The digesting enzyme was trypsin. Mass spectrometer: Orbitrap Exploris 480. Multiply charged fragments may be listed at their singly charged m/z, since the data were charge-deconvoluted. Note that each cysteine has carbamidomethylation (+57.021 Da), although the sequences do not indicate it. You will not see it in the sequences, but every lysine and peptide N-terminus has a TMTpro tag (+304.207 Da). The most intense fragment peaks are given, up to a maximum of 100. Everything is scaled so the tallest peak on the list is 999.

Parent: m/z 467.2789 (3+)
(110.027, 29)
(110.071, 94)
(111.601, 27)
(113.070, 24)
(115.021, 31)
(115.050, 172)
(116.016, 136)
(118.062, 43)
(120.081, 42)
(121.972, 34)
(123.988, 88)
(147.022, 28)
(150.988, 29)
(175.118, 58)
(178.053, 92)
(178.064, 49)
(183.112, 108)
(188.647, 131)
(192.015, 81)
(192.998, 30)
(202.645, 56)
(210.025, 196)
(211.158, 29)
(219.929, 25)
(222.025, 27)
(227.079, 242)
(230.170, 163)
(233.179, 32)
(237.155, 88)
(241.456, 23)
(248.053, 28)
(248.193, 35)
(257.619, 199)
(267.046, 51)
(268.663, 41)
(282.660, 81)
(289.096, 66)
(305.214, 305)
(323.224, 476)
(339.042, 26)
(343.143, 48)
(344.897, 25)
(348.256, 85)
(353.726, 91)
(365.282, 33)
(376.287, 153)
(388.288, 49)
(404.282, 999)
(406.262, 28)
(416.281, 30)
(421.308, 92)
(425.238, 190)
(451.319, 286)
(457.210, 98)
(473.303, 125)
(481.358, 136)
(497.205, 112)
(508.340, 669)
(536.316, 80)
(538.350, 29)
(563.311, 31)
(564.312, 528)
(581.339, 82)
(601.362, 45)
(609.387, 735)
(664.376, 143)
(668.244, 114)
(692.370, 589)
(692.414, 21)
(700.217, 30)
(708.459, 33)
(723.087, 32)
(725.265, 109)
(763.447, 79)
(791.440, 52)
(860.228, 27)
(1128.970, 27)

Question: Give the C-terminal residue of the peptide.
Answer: Lysine [K].

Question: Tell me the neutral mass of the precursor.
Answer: The neutral mass is 1398.815 Da, from (m/z − 1.00728) × 3.

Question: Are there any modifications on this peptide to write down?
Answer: No, nothing to report.

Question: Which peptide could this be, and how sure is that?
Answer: VCQVTGK, 99%

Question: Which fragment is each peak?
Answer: int. CQ 289.10, cleaved tag 305.21, a1 376.29, b1 404.28, y1 451.32, y2 508.34, a2 536.32, b2 564.31, y3 609.39, a3 664.38, b3 692.37, y4 708.46, a4 763.45, b4 791.44

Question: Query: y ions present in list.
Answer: y1, y2, y3 and y4.

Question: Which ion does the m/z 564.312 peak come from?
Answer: Assignment for m/z 564.312: b2, i.e. the first 2 residues (VC), charge 1+.

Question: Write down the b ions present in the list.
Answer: b1, b2, b3 and b4.

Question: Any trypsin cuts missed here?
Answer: No missed sites.